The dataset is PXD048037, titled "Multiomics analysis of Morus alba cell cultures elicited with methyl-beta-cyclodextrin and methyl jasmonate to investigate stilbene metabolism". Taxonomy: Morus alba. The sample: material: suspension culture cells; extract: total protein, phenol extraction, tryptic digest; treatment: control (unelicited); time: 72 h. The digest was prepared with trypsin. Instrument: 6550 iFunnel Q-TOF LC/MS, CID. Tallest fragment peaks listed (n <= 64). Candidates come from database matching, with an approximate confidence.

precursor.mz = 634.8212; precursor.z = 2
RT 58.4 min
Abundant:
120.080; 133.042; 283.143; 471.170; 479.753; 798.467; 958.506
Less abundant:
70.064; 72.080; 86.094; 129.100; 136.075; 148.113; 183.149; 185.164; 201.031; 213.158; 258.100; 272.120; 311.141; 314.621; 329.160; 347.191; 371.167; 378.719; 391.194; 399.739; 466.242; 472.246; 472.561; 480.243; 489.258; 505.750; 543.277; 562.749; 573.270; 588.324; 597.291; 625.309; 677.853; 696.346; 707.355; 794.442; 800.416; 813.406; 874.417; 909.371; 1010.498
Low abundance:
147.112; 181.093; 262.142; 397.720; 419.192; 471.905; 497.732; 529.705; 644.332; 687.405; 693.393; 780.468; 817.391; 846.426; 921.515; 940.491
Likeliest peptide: FYC[Carbamidomethyl]PIVNIDK, probability 0.99
Molecular formula: C59H89N13O16S | Calculated mass: 1267.6271 Da | Precursor error: +0.6 ppm | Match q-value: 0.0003 | Protein: Large ribosomal subunit protein uL15/eL18 domain-containing protein (L484_000089, W9RTX6) | Residues: 68-77
Ion assignments: 70.064 P immonium, 72.080 V immonium, 86.094 L/I immonium, 120.080 F immonium, 129.100 y1-H2O, 133.042 C(cam) immonium, 136.075 Y immonium, 147.112 y1, 185.164 int IV-CO, 213.158 int IV, 262.142 y2, 283.143 a2, 311.141 b2, 399.739 y7^2, 471.170 b3, 472.246 y4-NH3, 479.753 y8^2, 489.258 y4, 588.324 y5, 780.468 y7-H2O, 798.467 y7, 940.491 y8-H2O, 958.506 y8